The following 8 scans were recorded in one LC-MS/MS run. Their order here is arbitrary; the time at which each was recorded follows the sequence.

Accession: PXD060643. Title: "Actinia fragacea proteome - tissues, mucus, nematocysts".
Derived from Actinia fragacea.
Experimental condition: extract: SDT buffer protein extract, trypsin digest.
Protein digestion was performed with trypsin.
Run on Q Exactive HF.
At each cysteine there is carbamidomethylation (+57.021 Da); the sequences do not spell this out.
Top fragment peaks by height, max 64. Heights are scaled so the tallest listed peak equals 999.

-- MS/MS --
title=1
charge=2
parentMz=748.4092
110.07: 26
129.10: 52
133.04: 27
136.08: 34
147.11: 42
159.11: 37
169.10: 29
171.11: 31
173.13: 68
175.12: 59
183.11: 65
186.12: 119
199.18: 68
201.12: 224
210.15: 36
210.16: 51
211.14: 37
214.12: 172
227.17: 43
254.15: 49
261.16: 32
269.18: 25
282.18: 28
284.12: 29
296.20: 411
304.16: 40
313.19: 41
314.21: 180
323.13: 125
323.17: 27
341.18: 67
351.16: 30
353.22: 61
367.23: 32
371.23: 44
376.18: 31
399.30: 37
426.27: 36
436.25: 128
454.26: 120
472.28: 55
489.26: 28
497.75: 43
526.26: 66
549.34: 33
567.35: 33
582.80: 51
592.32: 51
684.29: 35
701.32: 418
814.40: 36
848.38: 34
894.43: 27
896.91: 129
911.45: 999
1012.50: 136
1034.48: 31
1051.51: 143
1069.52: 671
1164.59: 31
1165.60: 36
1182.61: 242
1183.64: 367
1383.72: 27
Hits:
1) LSIIGTPLPGNEER	99%
Explained peaks:
- 175.12: y1
- 304.16: y2
- 701.32: y6
- 814.40: y7
- 911.45: y8
- 1012.50: y9
- 1069.52: y10
- 1182.61: y11
- 201.12: b2
- 314.21: b3
- 684.29: y6-NH3
- 894.43: y8-NH3
- 497.75: y9-H2O++
- 1051.51: y10-H2O
- 526.26: y10-H2O++
- 1164.59: y11-H2O
- 582.80: y11-H2O++
- 183.11: b2-H2O
- 296.20: b3-H2O
- 567.35: b6-H2O
- 173.13: a2
- 171.11: int IG
- 199.18: int II-CO
- 211.14: int PL
- 227.17: int II
- 371.23: int SIIG
- 1165.60: y11-H2O iso1
Recorded at 50.6 min

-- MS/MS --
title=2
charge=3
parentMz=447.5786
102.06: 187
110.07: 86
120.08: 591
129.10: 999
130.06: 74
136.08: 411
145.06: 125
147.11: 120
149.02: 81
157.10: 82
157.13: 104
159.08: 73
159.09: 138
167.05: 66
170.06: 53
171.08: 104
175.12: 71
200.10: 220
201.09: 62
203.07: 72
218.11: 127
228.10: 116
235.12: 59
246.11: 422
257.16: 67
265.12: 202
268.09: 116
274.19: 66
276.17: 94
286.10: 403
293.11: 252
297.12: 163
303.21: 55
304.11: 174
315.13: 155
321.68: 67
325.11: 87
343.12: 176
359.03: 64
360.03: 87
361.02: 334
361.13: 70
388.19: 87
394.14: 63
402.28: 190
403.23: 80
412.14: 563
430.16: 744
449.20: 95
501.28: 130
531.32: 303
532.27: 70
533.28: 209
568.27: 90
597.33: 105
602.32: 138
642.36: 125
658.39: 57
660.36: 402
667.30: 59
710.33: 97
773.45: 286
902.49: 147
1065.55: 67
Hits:
1) FKYEIEEVRK	99%
Explained peaks:
- 147.11: y1
- 303.21: y2
- 402.28: y3
- 531.32: y4
- 660.36: y5
- 773.45: y6
- 902.49: y7
- 1065.55: y8
- 533.28: y8++
- 597.33: y9++
- 276.17: b2
- 568.27: b4
- 129.10: y1-H2O
- 257.16: y4-H2O++
- 642.36: y5-H2O
- 321.68: y5-H2O++
- 102.06: imm E
- 120.08: imm F
- 136.08: imm Y
Recorded at 23.4 min

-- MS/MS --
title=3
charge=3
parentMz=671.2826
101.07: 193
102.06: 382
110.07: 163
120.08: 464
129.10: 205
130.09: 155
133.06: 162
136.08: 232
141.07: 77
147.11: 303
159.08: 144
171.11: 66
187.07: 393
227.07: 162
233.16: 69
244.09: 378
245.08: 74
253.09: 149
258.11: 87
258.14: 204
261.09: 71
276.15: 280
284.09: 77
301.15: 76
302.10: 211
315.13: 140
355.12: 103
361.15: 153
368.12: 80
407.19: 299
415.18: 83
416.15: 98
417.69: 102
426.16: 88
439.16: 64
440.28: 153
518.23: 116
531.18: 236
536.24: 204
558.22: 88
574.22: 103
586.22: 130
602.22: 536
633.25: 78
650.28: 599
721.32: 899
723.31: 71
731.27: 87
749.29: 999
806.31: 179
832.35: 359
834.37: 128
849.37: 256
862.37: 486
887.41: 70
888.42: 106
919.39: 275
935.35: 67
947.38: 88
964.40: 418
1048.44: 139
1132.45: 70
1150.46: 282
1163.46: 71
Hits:
1) YDHDAFLGEDQANEMEK	99%
Explained peaks:
- 147.11: y1
- 276.15: y2
- 407.19: y3
- 536.24: y4
- 650.28: y5
- 721.32: y6
- 849.37: y7
- 964.40: y8
- 1150.46: y10
- 416.15: b3
- 531.18: b4
- 602.22: b5
- 749.29: b6
- 862.37: b7
- 919.39: b8
- 1048.44: b9
- 1163.46: b10
- 129.10: y1-H2O
- 130.09: y1-NH3
- 258.14: y2-H2O
- 518.23: y4-H2O
- 633.25: y5-NH3
- 832.35: y7-NH3
- 947.38: y8-NH3
- 1132.45: y10-H2O
- 731.27: b6-H2O
- 574.22: a5
- 834.37: a7
- 159.08: int DA-CO
- 171.11: int LG
- 187.07: int DA
- 227.07: int ED-H2O
- 244.09: int DQ
- 245.08: int ED
- 253.09: int DH
- 261.09: int EM
- 284.09: int GED-H2O
- 302.10: int GED
- 315.13: int DQA
- 368.12: int DHD
- 415.18: int LGED
- 439.16: int DHDA
- 101.07: imm Q
- 102.06: imm E
- 110.07: imm H
- 120.08: imm F
- 136.08: imm Y
Recorded at 38.2 min

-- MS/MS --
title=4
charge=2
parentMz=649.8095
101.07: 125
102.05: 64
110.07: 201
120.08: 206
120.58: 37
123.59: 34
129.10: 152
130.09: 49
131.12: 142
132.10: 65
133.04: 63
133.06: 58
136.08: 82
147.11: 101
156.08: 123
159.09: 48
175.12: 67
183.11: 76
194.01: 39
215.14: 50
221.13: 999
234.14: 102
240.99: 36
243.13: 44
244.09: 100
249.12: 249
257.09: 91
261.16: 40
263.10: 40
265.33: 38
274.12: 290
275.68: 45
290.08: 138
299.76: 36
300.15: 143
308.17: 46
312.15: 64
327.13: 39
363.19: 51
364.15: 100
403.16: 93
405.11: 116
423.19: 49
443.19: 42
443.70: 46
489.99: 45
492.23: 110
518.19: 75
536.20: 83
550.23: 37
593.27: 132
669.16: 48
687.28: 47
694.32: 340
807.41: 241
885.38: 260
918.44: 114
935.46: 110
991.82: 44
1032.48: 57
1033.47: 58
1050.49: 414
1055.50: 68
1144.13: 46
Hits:
1) TFDQLTTEESK	99%
Explained peaks:
- 147.11: y1
- 234.14: y2
- 363.19: y3
- 492.23: y4
- 593.27: y5
- 694.32: y6
- 807.41: y7
- 935.46: y8
- 1050.49: y9
- 249.12: b2
- 364.15: b3
- 129.10: y1-H2O
- 130.09: y1-NH3
- 918.44: y8-NH3
- 1032.48: y9-H2O
- 1033.47: y9-NH3
- 221.13: a2
- 215.14: int LT
- 244.09: int DQ
- 263.10: int FD
- 101.07: imm Q
- 102.05: imm E
- 120.08: imm F
Recorded at 29.6 min

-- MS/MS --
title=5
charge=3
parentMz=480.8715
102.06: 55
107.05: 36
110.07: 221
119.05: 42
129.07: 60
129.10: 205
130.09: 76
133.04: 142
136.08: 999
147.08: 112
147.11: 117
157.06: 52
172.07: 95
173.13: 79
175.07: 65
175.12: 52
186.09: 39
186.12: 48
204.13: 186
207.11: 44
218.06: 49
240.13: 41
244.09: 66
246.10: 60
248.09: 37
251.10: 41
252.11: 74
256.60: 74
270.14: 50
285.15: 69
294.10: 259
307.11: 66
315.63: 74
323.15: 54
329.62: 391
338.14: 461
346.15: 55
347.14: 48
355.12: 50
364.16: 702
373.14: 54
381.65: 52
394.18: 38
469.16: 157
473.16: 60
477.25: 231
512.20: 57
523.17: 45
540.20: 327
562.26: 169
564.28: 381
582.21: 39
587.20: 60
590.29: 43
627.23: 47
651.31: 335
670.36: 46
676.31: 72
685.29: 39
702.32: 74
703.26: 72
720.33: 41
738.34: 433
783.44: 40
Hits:
1) GCHNAYSSSICGK	99%
Explained peaks:
- 147.11: y1
- 204.13: y2
- 364.16: y3
- 477.25: y4
- 564.28: y5
- 651.31: y6
- 738.34: y7
- 218.06: b2
- 355.12: b3
- 469.16: b4
- 540.20: b5
- 703.26: b6
- 129.10: y1-H2O
- 130.09: y1-NH3
- 186.12: y2-H2O
- 346.15: y3-H2O
- 347.14: y3-NH3
- 720.33: y7-H2O
- 523.17: b5-NH3
- 512.20: a5
- 147.08: int SS-CO
- 157.06: int SS-H2O
- 175.07: int SS
- 186.09: int NA
- 251.10: int YS
- 252.11: int HN
- 323.15: int HNA
- 338.14: int YSS
- 110.07: imm H
- 133.04: imm C(cam)
- 136.08: imm Y
Recorded at 13.0 min

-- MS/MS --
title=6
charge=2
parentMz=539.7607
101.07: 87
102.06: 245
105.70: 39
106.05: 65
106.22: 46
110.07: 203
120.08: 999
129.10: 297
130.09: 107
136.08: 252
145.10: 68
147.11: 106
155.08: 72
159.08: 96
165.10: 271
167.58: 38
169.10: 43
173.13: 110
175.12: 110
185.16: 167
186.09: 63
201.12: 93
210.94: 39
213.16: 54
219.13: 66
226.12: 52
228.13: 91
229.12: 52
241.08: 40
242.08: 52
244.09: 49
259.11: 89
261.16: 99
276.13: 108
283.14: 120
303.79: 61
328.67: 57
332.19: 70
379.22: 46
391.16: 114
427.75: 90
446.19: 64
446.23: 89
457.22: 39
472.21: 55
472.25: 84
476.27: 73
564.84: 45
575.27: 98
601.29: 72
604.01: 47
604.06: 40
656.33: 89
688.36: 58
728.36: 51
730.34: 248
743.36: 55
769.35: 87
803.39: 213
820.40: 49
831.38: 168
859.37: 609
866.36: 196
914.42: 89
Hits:
1) FQDIENANK	99%
Explained peaks:
- 147.11: y1
- 261.16: y2
- 332.19: y3
- 446.23: y4
- 575.27: y5
- 688.36: y6
- 803.39: y7
- 276.13: b2
- 391.16: b3
- 129.10: y1-H2O
- 130.09: y1-NH3
- 914.42: y8-NH3
- 457.22: y8-H2O++
- 259.11: b2-NH3
- 472.21: int DIEN
- 101.07: imm Q
- 102.06: imm E
- 120.08: imm F
Recorded at 18.6 min

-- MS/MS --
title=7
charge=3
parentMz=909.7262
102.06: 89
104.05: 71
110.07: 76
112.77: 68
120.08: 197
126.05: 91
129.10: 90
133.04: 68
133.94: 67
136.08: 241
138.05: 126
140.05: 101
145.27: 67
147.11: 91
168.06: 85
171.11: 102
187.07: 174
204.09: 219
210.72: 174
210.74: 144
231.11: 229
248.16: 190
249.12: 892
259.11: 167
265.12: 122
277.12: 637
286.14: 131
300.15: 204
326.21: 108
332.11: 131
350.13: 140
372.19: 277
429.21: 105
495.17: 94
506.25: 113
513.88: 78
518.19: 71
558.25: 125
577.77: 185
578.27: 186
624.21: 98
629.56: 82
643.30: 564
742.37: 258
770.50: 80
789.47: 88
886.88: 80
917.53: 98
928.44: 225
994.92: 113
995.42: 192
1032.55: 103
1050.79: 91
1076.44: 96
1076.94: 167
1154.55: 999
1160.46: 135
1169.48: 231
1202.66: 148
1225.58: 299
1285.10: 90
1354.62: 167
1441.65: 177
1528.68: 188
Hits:
1) EFLGEYTDDESSEAPEWVHEETK	99%
Explained peaks:
- 147.11: y1
- 248.16: y2
- 506.25: y4
- 643.30: y5
- 742.37: y6
- 928.44: y7
- 1154.55: y9
- 577.77: y9++
- 1225.58: y10
- 1354.62: y11
- 1441.65: y12
- 1528.68: y13
- 886.88: y15++
- 994.92: y17++
- 1076.44: y18++
- 1169.48: y20++
- 277.12: b2
- 129.10: y1-H2O
- 1160.46: y20-H2O++
- 259.11: b2-H2O
- 372.19: b3-H2O
- 429.21: b4-H2O
- 558.25: b5-H2O
- 102.06: a1
- 249.12: a2
- 171.11: int LG
- 187.07: int GE
- 265.12: int YT
- 300.15: int LGE
- 332.11: int TDD
- 350.13: int GEY
- 495.17: int YTDD
- 110.07: imm H
- 120.08: imm F
- 136.08: imm Y
- 578.27: y9++ iso1
- 995.42: y17++ iso1
- 1076.94: y18++ iso1
Recorded at 55.7 min

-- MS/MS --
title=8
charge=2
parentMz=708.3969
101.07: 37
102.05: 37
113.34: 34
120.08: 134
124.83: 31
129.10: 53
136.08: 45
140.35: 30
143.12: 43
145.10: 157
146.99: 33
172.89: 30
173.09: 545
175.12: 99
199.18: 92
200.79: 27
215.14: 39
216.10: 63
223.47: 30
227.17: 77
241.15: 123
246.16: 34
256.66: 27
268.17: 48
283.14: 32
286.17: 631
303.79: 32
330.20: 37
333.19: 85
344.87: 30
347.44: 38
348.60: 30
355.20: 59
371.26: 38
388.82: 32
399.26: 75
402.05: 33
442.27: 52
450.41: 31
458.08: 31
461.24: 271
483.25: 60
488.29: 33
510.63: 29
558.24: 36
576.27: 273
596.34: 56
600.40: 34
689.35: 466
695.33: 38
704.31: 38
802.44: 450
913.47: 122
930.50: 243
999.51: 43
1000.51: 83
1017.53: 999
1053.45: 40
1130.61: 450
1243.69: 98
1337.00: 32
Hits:
1) TALLSQILDQSAR	99%
Explained peaks:
- 175.12: y1
- 246.16: y2
- 333.19: y3
- 461.24: y4
- 576.27: y5
- 689.35: y6
- 802.44: y7
- 930.50: y8
- 1017.53: y9
- 1130.61: y10
- 1243.69: y11
- 173.09: b2
- 286.17: b3
- 399.26: b4
- 913.47: y8-NH3
- 999.51: y9-H2O
- 1000.51: y9-NH3
- 268.17: b3-H2O
- 596.34: b6-H2O
- 145.10: a2
- 371.26: a4
- 199.18: int LL-CO
- 216.10: int SQ
- 227.17: int LL
- 442.27: int LLSQ
- 101.07: imm Q
Recorded at 61.7 min